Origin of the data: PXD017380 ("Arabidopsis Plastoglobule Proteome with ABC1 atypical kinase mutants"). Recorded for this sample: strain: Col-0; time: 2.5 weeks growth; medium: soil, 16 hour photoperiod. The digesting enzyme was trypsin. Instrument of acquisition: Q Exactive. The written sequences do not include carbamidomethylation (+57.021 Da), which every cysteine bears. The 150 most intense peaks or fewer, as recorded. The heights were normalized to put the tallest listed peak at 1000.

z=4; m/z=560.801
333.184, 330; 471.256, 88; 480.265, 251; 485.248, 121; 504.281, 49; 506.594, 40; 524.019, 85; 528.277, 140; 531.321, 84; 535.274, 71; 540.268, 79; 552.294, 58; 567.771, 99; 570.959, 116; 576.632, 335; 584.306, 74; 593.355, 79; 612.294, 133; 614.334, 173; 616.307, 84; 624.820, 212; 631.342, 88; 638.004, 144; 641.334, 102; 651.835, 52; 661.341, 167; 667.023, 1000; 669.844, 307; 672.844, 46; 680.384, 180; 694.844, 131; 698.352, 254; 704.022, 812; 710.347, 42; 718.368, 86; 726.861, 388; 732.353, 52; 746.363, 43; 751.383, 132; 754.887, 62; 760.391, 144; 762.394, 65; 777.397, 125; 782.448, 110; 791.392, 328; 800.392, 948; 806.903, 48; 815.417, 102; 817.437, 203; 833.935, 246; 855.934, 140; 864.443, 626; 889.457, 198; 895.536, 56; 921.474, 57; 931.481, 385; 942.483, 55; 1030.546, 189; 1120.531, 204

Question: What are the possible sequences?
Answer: LQSAIKFNGGGHVNHSIFWK
Certainty: 0.99

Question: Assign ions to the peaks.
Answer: 480.265 (y3) | 593.355 (y4) | 680.384 (y5) | 817.437 (y6) | 931.481 (y7) | 1030.546 (y8) | 584.306 (y9^2) | 641.334 (y11^2) | 669.844 (y12^2) | 726.861 (y13^2) | 800.392 (y14^2) | 864.443 (y15^2) | 576.632 (y15^3) | 614.334 (y16^3) | 638.004 (y17^3) | 667.023 (y18^3) | 791.392 (y14-18^2) | 855.934 (y15-17^2) | 471.256 (b9-18^2) | 528.277 (b11-18^2) | 815.417 (b16-18^2)

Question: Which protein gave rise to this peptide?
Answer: Superoxide dismutase [Mn] 1, mitochondrial (MSD1, O81235), residues 89 to 108; it is shared, with other genes numbering 2.